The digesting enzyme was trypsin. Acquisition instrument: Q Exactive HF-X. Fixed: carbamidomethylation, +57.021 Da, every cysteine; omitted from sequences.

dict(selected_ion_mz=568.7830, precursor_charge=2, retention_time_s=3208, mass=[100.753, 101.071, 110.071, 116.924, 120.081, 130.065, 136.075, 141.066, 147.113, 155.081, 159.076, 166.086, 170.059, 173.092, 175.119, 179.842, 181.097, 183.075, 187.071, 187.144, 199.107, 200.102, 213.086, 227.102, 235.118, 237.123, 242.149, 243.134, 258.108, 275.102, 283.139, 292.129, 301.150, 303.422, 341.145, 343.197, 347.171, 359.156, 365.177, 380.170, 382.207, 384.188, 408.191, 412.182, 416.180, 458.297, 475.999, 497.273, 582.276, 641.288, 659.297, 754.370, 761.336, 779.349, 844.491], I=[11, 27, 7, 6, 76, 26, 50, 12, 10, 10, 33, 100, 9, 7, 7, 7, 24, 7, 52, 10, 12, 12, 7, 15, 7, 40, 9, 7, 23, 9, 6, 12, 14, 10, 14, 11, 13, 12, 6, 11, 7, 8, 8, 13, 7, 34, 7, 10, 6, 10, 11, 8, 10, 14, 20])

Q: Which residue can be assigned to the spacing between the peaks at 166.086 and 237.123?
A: The residue matching the gap of 71.037 is alanine (A), residue mass 71.037.

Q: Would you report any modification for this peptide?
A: No, none to report.

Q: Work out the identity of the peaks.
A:
- 166.086: y1
- 237.123: y2
- 365.177: y3
- 187.071: b2
- 258.108: b3
- 359.156: b4
- 659.297: b7
- 347.171: y3-H2O
- 341.145: b4-H2O
- 412.182: b5-H2O
- 641.288: b7-H2O
- 754.370: b8-H2O
- 159.076: a2
- 155.081: int AT-H2O
- 173.092: int AT
- 200.102: int AQ
- 242.149: int LQ
- 283.139: int TAQ-H2O
- 301.150: int TAQ
- 343.197: int QTL
- 101.071: imm. Q
- 120.081: imm. F

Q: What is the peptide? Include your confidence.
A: {"DAATAQTLQAF": "99%"}

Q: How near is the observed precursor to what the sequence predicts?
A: Error +0.4 ppm vs. calculated m/z 568.7828.